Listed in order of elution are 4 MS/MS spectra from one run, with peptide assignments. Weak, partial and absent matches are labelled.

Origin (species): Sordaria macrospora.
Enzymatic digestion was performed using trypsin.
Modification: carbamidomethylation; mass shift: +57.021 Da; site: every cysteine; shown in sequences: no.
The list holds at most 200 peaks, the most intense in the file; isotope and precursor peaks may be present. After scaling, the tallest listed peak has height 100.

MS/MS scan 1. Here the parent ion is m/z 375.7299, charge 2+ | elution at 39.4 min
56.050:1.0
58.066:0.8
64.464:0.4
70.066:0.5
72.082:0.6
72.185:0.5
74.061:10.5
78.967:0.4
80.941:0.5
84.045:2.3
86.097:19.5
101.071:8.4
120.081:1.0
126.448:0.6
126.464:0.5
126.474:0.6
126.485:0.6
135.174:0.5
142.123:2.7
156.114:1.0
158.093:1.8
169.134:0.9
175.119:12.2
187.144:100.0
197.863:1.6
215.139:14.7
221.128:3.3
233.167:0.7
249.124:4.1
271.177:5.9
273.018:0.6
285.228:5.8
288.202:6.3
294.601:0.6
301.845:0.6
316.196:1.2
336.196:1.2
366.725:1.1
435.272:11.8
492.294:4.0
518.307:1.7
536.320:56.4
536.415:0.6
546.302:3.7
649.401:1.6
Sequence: ITGGKFK, 35%
Assigned peaks:
| m/z | ion |
|---|---|
| 536.320 | y5+ |
| 215.139 | b2+ |
| 187.144 | a2+ |
| 366.725 | precursor-H2O++ |
| 74.061 | immonium T |
| 86.097 | immonium L/I |
| 120.081 | immonium F |

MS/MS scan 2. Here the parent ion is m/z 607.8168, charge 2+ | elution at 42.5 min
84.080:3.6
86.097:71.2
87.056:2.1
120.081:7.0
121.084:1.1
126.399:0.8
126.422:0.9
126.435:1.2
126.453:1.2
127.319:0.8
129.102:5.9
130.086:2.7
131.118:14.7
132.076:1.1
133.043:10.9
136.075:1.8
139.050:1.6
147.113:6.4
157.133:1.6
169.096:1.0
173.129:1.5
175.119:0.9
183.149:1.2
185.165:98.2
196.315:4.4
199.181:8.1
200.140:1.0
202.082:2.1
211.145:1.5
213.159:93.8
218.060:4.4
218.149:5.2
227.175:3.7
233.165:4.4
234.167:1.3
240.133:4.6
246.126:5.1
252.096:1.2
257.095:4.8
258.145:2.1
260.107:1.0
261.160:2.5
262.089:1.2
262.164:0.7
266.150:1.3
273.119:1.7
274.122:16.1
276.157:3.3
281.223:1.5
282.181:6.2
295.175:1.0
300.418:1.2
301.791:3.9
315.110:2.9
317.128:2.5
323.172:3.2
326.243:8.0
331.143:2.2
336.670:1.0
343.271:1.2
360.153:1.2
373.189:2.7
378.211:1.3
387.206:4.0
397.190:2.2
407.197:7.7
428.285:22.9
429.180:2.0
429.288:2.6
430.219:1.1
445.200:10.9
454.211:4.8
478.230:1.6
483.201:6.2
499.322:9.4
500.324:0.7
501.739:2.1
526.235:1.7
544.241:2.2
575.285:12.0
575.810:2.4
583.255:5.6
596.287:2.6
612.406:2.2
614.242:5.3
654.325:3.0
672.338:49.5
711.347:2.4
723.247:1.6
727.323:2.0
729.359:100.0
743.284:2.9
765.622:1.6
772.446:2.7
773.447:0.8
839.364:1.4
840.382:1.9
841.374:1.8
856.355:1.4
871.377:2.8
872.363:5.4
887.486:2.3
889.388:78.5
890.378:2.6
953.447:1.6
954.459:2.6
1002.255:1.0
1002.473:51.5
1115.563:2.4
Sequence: VLLCGPPAMEK, 99%
Modified residues: only the fixed ones
Bonds covered: 10 of 10
Assigned peaks:
| m/z | ion |
|---|---|
| 147.113 | y1+ |
| 276.157 | y2+ |
| 407.197 | y3+ |
| 478.230 | y4+ |
| 575.285 | y5+ |
| 672.338 | y6+ |
| 336.670 | y6++ |
| 729.359 | y7+ |
| 889.388 | y8+ |
| 445.200 | y8++ |
| 1002.473 | y9+ |
| 501.739 | y9++ |
| 1115.563 | y10+ |
| 213.159 | b2+ |
| 326.243 | b3+ |
| 129.102 | y1-H2O+ |
| 130.086 | y1-NH3+ |
| 258.145 | y2-H2O+ |
| 654.325 | y6-H2O+ |
| 711.347 | y7-H2O+ |
| 871.377 | y8-H2O+ |
| 872.363 | y8-NH3+ |
| 185.165 | a2+ |
| 169.096 | PA internal |
| 199.181 | LL-CO internal |
| 218.060 | CG internal |
| 227.175 | LL internal |
| 246.126 | LC-CO internal |
| 266.150 | PPA internal |
| 274.122 | LC internal |
| 315.110 | CGP internal |
| 323.172 | GPPA internal |
| 331.143 | LCG internal |
| 387.206 | LLC internal |
| 397.190 | PPAM internal |
| 429.180 | PAME internal |
| 526.235 | PPAME internal |
| 84.080 | immonium K-NH3 |
| 86.097 | immonium L/I |
| 133.043 | immonium C(cam) |

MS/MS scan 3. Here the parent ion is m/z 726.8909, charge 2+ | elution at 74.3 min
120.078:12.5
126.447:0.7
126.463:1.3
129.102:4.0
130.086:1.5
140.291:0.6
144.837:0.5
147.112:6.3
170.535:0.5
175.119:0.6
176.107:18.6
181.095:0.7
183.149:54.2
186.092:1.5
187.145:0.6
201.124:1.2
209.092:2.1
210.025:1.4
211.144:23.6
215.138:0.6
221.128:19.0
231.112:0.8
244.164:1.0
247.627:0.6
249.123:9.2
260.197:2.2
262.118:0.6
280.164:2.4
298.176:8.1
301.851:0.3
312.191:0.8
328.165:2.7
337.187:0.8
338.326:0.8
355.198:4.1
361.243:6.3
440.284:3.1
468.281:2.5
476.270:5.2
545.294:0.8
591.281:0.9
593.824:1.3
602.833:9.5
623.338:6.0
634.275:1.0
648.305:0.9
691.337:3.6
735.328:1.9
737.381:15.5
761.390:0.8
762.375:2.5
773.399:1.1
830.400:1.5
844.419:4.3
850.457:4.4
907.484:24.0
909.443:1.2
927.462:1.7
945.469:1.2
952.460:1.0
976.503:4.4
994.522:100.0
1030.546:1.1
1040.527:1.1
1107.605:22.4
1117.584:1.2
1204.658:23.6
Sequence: FTPLSGINFDTLK, 99%
Modified residues: none
Bonds covered: 11 of 12
Assigned peaks:
| m/z | ion |
|---|---|
| 147.112 | y1+ |
| 260.197 | y2+ |
| 361.243 | y3+ |
| 476.270 | y4+ |
| 623.338 | y5+ |
| 737.381 | y6+ |
| 850.457 | y7+ |
| 907.484 | y8+ |
| 994.522 | y9+ |
| 1107.605 | y10+ |
| 1204.658 | y11+ |
| 602.833 | y11++ |
| 249.123 | b2+ |
| 129.102 | y1-H2O+ |
| 130.086 | y1-NH3+ |
| 976.503 | y9-H2O+ |
| 545.294 | y10-H2O++ |
| 593.824 | y11-H2O++ |
| 231.112 | b2-H2O+ |
| 328.165 | b3-H2O+ |
| 221.128 | a2+ |
| 183.149 | PL-CO internal |
| 187.145 | TL-CO internal |
| 201.124 | LS internal |
| 211.144 | PL internal |
| 215.138 | TL internal |
| 262.118 | NF internal |
| 280.164 | PLS-H2O internal |
| 298.176 | PLS internal |
| 312.191 | TPL internal |
| 355.198 | PLSG internal |
| 468.281 | PLSGI internal |
| 120.078 | immonium F |

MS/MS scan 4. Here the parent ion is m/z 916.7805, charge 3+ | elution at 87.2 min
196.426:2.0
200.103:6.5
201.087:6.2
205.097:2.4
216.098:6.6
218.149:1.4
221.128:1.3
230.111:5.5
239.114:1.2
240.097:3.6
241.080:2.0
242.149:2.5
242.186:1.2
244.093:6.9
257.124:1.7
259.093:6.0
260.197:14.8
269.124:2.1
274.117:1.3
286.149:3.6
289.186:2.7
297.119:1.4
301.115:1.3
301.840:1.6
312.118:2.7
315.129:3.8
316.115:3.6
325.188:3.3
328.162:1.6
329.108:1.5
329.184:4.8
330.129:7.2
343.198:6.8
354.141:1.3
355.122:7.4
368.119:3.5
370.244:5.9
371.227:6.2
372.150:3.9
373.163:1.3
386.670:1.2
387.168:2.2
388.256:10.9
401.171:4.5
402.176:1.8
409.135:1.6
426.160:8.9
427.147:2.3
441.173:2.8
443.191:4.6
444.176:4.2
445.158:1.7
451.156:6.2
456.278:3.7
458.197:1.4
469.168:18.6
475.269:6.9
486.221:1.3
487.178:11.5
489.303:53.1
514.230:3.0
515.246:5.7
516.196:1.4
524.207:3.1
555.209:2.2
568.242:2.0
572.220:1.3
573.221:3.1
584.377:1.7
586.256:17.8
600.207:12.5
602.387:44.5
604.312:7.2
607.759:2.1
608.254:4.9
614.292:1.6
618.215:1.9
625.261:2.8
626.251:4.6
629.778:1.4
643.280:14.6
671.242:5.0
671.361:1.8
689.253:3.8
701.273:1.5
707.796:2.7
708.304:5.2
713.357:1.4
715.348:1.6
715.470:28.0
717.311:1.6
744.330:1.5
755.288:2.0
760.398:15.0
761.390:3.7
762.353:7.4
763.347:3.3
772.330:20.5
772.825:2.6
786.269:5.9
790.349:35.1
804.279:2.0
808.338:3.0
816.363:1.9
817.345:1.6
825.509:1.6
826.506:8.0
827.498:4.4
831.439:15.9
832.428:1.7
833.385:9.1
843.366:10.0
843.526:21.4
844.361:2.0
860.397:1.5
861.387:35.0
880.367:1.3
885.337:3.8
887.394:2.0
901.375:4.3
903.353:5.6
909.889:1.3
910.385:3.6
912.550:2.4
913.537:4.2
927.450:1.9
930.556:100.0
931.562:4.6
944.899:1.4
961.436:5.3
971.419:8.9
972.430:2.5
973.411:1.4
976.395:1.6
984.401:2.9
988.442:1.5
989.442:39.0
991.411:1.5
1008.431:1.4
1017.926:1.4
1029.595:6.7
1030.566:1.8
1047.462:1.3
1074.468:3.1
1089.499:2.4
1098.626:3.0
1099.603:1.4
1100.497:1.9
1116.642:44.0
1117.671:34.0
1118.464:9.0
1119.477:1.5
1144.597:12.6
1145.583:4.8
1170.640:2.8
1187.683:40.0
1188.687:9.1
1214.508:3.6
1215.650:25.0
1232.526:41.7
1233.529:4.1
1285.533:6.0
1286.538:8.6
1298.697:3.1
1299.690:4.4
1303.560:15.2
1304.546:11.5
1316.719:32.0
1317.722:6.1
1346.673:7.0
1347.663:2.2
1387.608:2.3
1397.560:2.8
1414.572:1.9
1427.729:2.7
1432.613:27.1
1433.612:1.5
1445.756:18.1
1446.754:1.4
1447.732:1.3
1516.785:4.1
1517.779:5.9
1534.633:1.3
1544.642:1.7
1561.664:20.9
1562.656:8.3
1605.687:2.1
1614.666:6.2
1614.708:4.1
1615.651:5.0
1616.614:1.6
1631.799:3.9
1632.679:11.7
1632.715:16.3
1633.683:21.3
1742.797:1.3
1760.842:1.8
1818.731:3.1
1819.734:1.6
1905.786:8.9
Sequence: ERDGQGFAQQDAEEAWSQILTQLK, 99%
Modified residues: none
Bonds covered: 21 of 23
Assigned peaks:
| m/z | ion |
|---|---|
| 260.197 | y2+ |
| 388.256 | y3+ |
| 489.303 | y4+ |
| 602.387 | y5+ |
| 715.470 | y6+ |
| 843.526 | y7+ |
| 930.556 | y8+ |
| 1116.642 | y9+ |
| 1187.683 | y10+ |
| 1316.719 | y11+ |
| 1445.756 | y12+ |
| 1516.785 | y13+ |
| 1631.799 | y14+ |
| 286.149 | b2+ |
| 401.171 | b3+ |
| 458.197 | b4+ |
| 586.256 | b5+ |
| 643.280 | b6+ |
| 790.349 | b7+ |
| 861.387 | b8+ |
| 989.442 | b9+ |
| 1232.526 | b11+ |
| 1303.560 | b12+ |
| 1432.613 | b13+ |
| 1561.664 | b14+ |
| 1632.679 | b15+ |
| 1818.731 | b16+ |
| 909.889 | b16++ |
| 1905.786 | b17+ |
| 242.186 | y2-H2O+ |
| 370.244 | y3-H2O+ |
| 371.227 | y3-NH3+ |
| 584.377 | y5-H2O+ |
| 825.509 | y7-H2O+ |
| 826.506 | y7-NH3+ |
| 912.550 | y8-H2O+ |
| 913.537 | y8-NH3+ |
| 1098.626 | y9-H2O+ |
| 1099.603 | y9-NH3+ |
| 1170.640 | y10-NH3+ |
| 1298.697 | y11-H2O+ |
| 1299.690 | y11-NH3+ |
| 1427.729 | y12-H2O+ |
| 269.124 | b2-NH3+ |
| 441.173 | b4-NH3+ |
| 568.242 | b5-H2O+ |
| 625.261 | b6-H2O+ |
| 626.251 | b6-NH3+ |
| 772.330 | b7-H2O+ |
| 386.670 | b7-H2O++ |
| 387.168 | b7-NH3++ |
| 843.366 | b8-H2O+ |
| 971.419 | b9-H2O+ |
| 486.221 | b9-H2O++ |
| 1214.508 | b11-H2O+ |
| 607.759 | b11-H2O++ |
| 608.254 | b11-NH3++ |
| 1285.533 | b12-H2O+ |
| 1286.538 | b12-NH3+ |
| 1414.572 | b13-H2O+ |
| 707.796 | b13-H2O++ |
| 708.304 | b13-NH3++ |
| 1544.642 | b14-NH3+ |
| 1614.666 | b15-H2O+ |
| 808.338 | b15-NH3++ |
| 901.375 | b16-NH3++ |
| 944.899 | b17-NH3++ |
| 1008.431 | b18-H2O++ |
| 762.353 | a7+ |
| 833.385 | a8+ |
| 200.103 | AQ internal |
| 201.087 | AE internal |
| 205.097 | GF internal |
| 216.098 | SQ internal |
| 230.111 | TQ internal |
| 241.080 | EE-H2O internal |
| 242.149 | QI internal |
| 244.093 | QD internal |
| 257.124 | QQ internal |
| 259.093 | EE internal |
| 274.117 | WS internal |
| 301.115 | DGQ internal |
| 312.118 | AEE-H2O internal |
| 315.129 | QDA internal |
| 316.115 | DAE internal |
| 325.188 | LTQ-H2O internal |
| 328.162 | AQQ internal |
| 329.184 | SQI internal |
| 330.129 | AEE internal |
| 343.198 | LTQ internal |
| 372.150 | QQD internal |
| 402.176 | WSQ internal |
| 443.191 | AQQD internal |
| 445.158 | DAEE internal |
| 456.278 | QILT internal |
| 844.361 | b8-H2O+ isotope |
| 931.562 | y8+ isotope |
| 972.430 | b9-H2O+ isotope |
| 1188.687 | y10+ isotope |
| 1233.529 | b11+ isotope |
| 1317.722 | y11+ isotope |
| 1433.612 | b13+ isotope |
| 1446.754 | y12+ isotope |
| 1517.779 | y13+ isotope |
| 1562.656 | b14+ isotope |
| 1633.683 | b15+ isotope |
| 1819.734 | b16+ isotope |